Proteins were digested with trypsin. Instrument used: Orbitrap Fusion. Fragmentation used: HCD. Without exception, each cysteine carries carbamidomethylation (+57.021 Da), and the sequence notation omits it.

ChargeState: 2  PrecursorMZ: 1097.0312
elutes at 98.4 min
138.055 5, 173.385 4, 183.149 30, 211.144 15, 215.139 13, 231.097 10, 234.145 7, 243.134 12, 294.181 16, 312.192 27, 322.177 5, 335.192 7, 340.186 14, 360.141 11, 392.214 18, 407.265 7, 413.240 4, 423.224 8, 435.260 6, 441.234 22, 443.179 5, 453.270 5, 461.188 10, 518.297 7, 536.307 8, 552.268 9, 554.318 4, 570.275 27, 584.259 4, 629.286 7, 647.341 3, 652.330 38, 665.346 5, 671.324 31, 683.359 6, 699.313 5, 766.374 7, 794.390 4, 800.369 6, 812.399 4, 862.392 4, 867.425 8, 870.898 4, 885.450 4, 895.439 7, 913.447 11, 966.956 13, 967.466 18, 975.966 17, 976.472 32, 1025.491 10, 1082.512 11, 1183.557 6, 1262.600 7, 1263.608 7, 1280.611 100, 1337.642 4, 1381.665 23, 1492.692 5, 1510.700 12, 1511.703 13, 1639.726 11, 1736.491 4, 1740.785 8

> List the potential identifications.
ELPITEETPTGGTTNPYGTSK, 99%

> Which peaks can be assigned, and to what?
- internal-LP-CO, 183.149
- internal-LP, 211.144
- a2+, 215.139
- internal-TE, 231.097
- y2+, 234.145
- b2+, 243.134
- a3+, 312.192
- b3-H2O+, 322.177
- y3+, 335.192
- b3+, 340.186
- internal-TEE, 360.141
- y4+, 392.214
- b4-H2O+, 435.260
- internal-PITE, 441.234
- b4+, 453.270
- internal-TEET, 461.188
- b5-H2O+, 536.307
- b5+, 554.318
- internal-PITEE, 570.275
- y6+, 652.330
- b6-H2O+, 665.346
- internal-PITEET, 671.324
- b6+, 683.359
- y7+, 766.374
- b7-H2O+, 794.390
- b7+, 812.399
- y17-NH3++, 862.392
- y8+, 867.425
- y17++, 870.898
- a8+, 885.450
- b8-H2O+, 895.439
- b8+, 913.447
- y19-H2O++, 966.956
- y19-H2O++ isotope, 967.466
- y19++, 975.966
- y19++ isotope, 976.472
- y10+, 1025.491
- y11+, 1082.512
- y12+, 1183.557
- y13-H2O+, 1262.600
- y13-H2O+ isotope, 1263.608
- y13+, 1280.611
- y14+, 1381.665
- y15-H2O+, 1492.692
- y15+, 1510.700
- y15+ isotope, 1511.703
- y17+, 1740.785

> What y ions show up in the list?
y2, y3, y4, y6, y7, y8, y10, y11, y12, y13, y14, y15, y17 and y19.